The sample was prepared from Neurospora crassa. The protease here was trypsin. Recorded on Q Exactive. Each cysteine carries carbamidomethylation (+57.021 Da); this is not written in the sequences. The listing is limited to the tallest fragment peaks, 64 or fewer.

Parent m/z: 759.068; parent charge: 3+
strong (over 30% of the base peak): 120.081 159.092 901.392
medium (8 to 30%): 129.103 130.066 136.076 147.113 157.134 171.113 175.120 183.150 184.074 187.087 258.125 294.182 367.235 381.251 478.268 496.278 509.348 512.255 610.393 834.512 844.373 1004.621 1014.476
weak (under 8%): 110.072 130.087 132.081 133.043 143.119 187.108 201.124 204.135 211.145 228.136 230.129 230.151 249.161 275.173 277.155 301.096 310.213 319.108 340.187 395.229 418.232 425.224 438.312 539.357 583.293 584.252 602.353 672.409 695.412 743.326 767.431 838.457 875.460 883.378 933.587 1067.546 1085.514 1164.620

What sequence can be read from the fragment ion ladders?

Precursor m/z 759.068, charge 3+, neutral mass 2274.182 Da.

We read the y series from the C-terminus, starting from water plus a proton (19.018):
y1 147.113: +128.095 = K
y2 294.182: +147.069 = F
y3 425.224: +131.042 = M
y4 512.255: +87.031 = S
y5 583.293: +71.038 = A
y6 743.326: +160.033 = C(+57.02)
y7 844.373: +101.047 = T
y8 901.392: +57.019 = G
y9 1014.476: +113.084 = L/I
y10 1085.514: +71.038 = A
Subtracting the last y ion from MH+: 1189.68 = a gap, not read here

Take a proton (1.007) as the start and read the b series from the N-terminus:
b 395.229: +394.222 = a gap, not read here
b 496.278: +101.049 = T
b 834.512: +338.234 = a gap, not read here
b 933.587: +99.075 = V
b 1004.621: +71.034 = A

Joining the ladders at b 1004.621 and y 1085.514: 186.06 = W

Together the steps give [394.222 Da]T[338.234 Da]VAWALGTCASMFK, with each open stretch written as its mass. Mass does not tell L from I, so L stands for either.

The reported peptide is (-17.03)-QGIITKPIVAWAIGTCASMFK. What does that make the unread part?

Gap 394.222 -> (-17.03)-QGII (394.222)
Gap 338.234 -> KPI (338.232)
Total: 2274.190 Da calculated, 2274.182 Da from the precursor.

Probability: 0.99
Ion assignments: 120.081 imm(F), 129.103 y1-H2O, 130.087 y1-NH3, 133.043 imm(C(cam)), 143.119 GI-CO internal, 147.113 y1, 159.092 imm(W), 171.113 GI internal, 183.150 PI-CO internal, 211.145 PI internal, 230.129 AW-CO internal, 230.151 TK internal, 258.125 AW internal, 277.155 y2-NH3, 294.182 y2, 301.096 GTC-H2O internal, 310.213 PIV internal, 319.108 GTC internal, 367.235 a4, 381.251 PIVA internal, 395.229 b4, 425.224 y3, 438.312 KPIV internal, 478.268 b5-H2O, 496.278 b5, 512.255 y4, 583.293 y5, 743.326 y6, 834.512 b8, 838.457 b16-NH3²⁺, 844.373 y7, 883.378 y8-H2O, 901.392 y8, 933.587 b9, 1004.621 b10, 1014.476 y9, 1085.514 y10